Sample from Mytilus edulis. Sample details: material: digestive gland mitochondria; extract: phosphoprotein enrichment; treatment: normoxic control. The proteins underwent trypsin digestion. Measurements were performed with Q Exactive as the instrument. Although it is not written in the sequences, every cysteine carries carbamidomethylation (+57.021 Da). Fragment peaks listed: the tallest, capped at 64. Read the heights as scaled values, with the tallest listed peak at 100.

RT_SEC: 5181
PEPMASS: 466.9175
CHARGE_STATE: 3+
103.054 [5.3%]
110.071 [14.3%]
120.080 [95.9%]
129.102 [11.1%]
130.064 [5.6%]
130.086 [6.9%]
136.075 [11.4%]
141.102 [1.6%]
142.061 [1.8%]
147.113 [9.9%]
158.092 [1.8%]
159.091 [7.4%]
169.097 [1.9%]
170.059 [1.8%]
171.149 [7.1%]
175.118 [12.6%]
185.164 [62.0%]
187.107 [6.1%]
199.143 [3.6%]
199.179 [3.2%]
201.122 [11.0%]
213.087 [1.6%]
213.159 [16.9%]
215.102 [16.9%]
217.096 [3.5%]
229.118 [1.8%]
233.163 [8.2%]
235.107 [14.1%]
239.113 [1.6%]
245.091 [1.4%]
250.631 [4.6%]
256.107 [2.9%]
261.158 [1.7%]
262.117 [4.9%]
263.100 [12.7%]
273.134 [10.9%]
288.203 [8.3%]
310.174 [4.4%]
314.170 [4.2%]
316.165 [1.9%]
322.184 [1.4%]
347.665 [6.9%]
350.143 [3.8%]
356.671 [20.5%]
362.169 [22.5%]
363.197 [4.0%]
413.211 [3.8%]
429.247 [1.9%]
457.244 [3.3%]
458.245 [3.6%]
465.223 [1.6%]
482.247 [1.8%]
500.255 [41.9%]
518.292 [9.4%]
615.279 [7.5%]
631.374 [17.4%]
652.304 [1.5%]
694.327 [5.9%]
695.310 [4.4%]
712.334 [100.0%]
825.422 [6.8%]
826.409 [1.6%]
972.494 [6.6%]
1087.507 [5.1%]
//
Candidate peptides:
#1 LVVDFIPN[+0.9840]HTSR, probability 99%
Mass error: +0.3 ppm | Share of listed intensity explained: 77% | Measured neutral mass: 1397.731 Da
Ion assignments:
  712.334 y6
  120.080 imm. F
  185.164 a2
  500.255 y4
  362.169 internal VDF
  356.671 y6²⁺
  213.159 b2
  215.102 internal VD
  110.071 imm. H
  235.107 internal DF-CO
  263.100 internal DF
  175.118 y1
  233.163 internal FI-CO
  615.279 y5
  171.149 internal VV-CO
  347.665 y6-H2O²⁺
  825.422 y7
  972.494 y8
  187.107 internal VD-CO
  694.327 y6-H2O
  1087.507 y9
  250.631 y4²⁺
  695.310 y6-NH3
  314.170 internal VVD
  363.197 y3
  413.211 y7²⁺
  350.143 internal PN[+0.9840]H
  199.143 internal VV
  482.247 y4-H2O
  158.092 y1-NH3
  261.158 internal FI
  213.087 internal PN[+0.9840]
  239.113 internal HT